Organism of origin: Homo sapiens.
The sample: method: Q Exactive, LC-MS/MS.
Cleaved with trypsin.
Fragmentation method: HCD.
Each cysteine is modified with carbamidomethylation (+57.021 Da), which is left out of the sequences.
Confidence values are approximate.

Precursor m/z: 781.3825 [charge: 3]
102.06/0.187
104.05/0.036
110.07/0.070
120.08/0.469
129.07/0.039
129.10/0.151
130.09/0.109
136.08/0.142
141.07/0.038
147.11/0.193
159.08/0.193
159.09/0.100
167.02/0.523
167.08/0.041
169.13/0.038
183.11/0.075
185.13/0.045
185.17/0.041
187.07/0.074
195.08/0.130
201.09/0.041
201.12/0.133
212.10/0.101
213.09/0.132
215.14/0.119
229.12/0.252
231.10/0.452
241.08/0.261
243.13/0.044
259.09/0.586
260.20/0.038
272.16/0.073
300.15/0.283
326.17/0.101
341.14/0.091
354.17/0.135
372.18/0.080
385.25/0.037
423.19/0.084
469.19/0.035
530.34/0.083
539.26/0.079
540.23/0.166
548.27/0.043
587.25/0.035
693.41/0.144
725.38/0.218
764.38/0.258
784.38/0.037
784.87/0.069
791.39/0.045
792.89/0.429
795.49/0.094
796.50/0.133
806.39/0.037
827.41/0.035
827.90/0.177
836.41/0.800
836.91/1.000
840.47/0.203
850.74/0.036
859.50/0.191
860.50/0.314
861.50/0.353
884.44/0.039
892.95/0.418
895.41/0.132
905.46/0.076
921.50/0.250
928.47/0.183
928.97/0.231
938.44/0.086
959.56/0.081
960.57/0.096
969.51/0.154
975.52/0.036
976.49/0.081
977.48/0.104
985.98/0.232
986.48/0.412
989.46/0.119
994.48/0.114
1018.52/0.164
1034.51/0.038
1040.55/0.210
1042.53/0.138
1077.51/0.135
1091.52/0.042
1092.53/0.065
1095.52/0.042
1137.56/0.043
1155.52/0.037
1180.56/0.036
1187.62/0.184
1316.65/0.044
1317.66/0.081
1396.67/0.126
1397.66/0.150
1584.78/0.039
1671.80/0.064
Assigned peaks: a1 = 102.06, F immonium = 120.08, y1-H2O = 129.10, y1-NH3 = 130.09, Y immonium = 136.08, y1 = 147.11, int. N(deam)A-CO = 159.08, int. IS-H2O = 183.11, int. AI = 185.13, int. N(deam)A = 187.07, int. AE = 201.09, int. IS = 201.12, int. PN = 212.10, int. EL-CO = 215.14, int. LN(deam) = 229.12, a2 = 231.10, b2-H2O = 241.08, int. EL = 243.13, b2 = 259.09, y2 = 260.20, int. AIS = 272.16, int. LN(deam)A = 300.15, int. PNE = 341.14, b3-H2O = 354.17, b3 = 372.18, b4-H2O = 469.19, y4 = 530.34, b5-H2O = 540.23, y5 = 693.41, y12^2+ = 764.38, y13-NH3^2+ = 784.38, y13-NH3^2+ M+1 = 784.87, y13^2+ = 792.89, y14-H2O^2+ = 827.41, y14-NH3^2+ = 827.90, y14^2+ = 836.41, y14^2+ M+1 = 836.91, y6 = 840.47, y15-NH3^2+ = 884.44, y15^2+ = 892.95, b9-NH3 = 895.41, y16^2+ = 928.47, y16^2+ M+1 = 928.97, y7 = 969.51, y17-NH3^2+ = 977.48, y17^2+ = 985.98, y17^2+ M+1 = 986.48, y8 = 1040.55, y18^2+ = 1042.53, b11 = 1155.52, y9 = 1187.62, y10 = 1316.65, y13 = 1584.78, y14 = 1671.80
Possible peptides:
1. EELN(deam)AISGPNEFAEFYNRLK (confidence 99%)
Theoretical neutral mass: 2341.1226 Da; Precursor mass error: +1.3 ppm; Matched intensity: 68%; Backbone bonds with an ion: 16 of 19; Taxon: Homo sapiens